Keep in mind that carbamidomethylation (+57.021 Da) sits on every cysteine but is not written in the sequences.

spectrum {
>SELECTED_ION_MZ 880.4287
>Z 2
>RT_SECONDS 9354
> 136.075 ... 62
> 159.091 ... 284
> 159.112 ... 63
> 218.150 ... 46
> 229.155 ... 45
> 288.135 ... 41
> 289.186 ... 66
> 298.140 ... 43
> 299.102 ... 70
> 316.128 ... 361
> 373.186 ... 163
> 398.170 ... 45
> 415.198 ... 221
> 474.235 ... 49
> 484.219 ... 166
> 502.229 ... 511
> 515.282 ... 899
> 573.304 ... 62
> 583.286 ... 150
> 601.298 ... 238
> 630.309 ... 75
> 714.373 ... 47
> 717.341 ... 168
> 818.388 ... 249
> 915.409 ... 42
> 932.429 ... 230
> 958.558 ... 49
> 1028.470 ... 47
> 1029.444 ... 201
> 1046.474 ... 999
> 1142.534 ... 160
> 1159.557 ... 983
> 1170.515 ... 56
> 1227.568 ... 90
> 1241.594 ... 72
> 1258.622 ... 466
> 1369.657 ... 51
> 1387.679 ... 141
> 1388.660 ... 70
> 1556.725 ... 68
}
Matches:
1) SVWEVINNTSDPEAAK (prob. 99%)
Molecular formula: C76H118N20O28; Error: +0.2 ppm; Explained intensity: 94%; Bond coverage: 11 of 15; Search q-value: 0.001; Neutral mass: 1758.843 Da
Marked peaks: y2 +AK = 218.150, y3 +A = 289.186, y5 +PE = 515.282, y6 +D = 630.309, y7 +S = 717.341, y8 +T = 818.388, y9 +N = 932.429, y10 +N = 1046.474, y11 +I = 1159.557, y12 +V = 1258.622, y13 +E = 1387.679, b3 +SVW = 373.186, b4 +E = 502.229, b5 +V = 601.298, y9-NH3 = 915.409, y10-H2O = 1028.470, y10-NH3 = 1029.444, y11-NH3 = 1142.534, y12-NH3 = 1241.594, y13-H2O = 1369.657, y14-NH3 = 1556.725, b4-H2O = 484.219, b5-H2O = 583.286, b11-H2O = 1227.568, a2 = 159.112, a4 = 474.235, a5 = 573.304, internal WE-CO = 288.135, internal PEA = 298.140, internal WE = 316.128, internal VWE = 415.198, Imm-W = 159.091

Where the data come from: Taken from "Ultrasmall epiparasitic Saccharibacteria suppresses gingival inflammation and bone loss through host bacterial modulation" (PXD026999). In terms of species, the sample is from Schaalia odontolytica. Sample conditions: material: cell wall; medium: brain heart infusion (BHI) broth; time: 24 h growth; extract: mutanolysin-released cell wall proteins. Protein digestion was performed with trypsin. These spectra were measured on Orbitrap Fusion.